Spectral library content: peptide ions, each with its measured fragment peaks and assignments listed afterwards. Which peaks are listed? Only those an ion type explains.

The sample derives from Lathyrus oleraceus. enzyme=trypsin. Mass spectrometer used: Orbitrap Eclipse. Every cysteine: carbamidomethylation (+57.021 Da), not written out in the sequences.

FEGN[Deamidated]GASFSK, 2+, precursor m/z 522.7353
84.044 7 "imm(E-H2O)"
84.080 34 "imm(K-NH3)"
102.055 6 "imm(E)"
120.081 100 "imm(F)"
129.102 42 "y1-H2O"
130.086 6 "y1-NH3"
147.112 8 "y1"
234.145 9 "y2"
244.093 4 "internal N[Deamidated]GA"
249.123 64 "a2"
277.118 19 "b2"
381.214 7 "y3"
468.245 11 "y4"
539.282 5 "y5"
596.304 20 "y6"
711.330 9 "y7"
750.344 7 "y8-H2O"
768.353 74 "y8"
879.381 10 "y9-H2O"
897.395 12 "y9"
Est. probability: 99%

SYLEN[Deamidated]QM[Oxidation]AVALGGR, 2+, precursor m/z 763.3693
136.076 13 "imm(Y)"
175.119 7 "y1"
215.139 10 "internal LE-CO"
216.098 8 "internal N[Deamidated]Q-CO"
223.108 100 "a2"
228.135 5 "internal LGG"
232.140 9 "y2"
242.151 5 "internal AVA"
243.135 16 "internal LE"
244.093 10 "internal N[Deamidated]Q"
251.103 50 "b2"
289.162 43 "y3"
364.187 19 "b3"
402.247 26 "y4"
473.283 67 "y5"
493.229 6 "b4"
517.258 8 "y10++"
572.352 25 "y6"
581.780 12 "y11++"
638.322 9 "y12++"
643.388 38 "y7"
726.427 24 "y8-CH4SO"
790.422 39 "y8"
854.482 15 "y9-CH4SO"
918.480 17 "y9"
969.508 57 "y10-CH4SO"
1033.507 73 "y10"
1098.550 32 "y11-CH4SO"
1144.541 9 "y11-H2O"
1162.544 40 "y11"
1275.627 11 "y12"
Est. probability: 98%

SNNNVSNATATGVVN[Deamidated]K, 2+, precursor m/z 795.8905
129.101 4 "y1-H2O"
147.112 4 "y1"
184.071 3 "b2-H2O"
185.055 4 "b2-NH3"
201.097 3 "internal NN-CO"
202.082 13 "b2"
229.093 9 "internal NN"
262.139 12 "y2"
299.099 4 "b3-NH3"
316.125 4 "b3"
328.162 6 "internal NNV"
361.208 18 "y3"
402.173 3 "a4"
413.141 12 "b4-NH3"
430.167 17 "b4"
460.278 3 "y4"
501.243 7 "a5"
512.210 13 "b5-NH3"
517.298 14 "y5"
529.236 22 "b5"
618.346 17 "y6"
689.383 16 "y7"
784.328 4 "b8-NH3"
787.380 4 "precursor-NH3++"
790.430 26 "y8"
801.351 2 "b8"
861.466 20 "y9"
958.488 2 "y10-NH3"
975.510 22 "y10"
1044.526 6 "y11-H2O"
1062.542 100 "y11"
1161.611 21 "y12"
1275.650 9 "y13"
1389.692 3 "y14"
Est. probability: 98%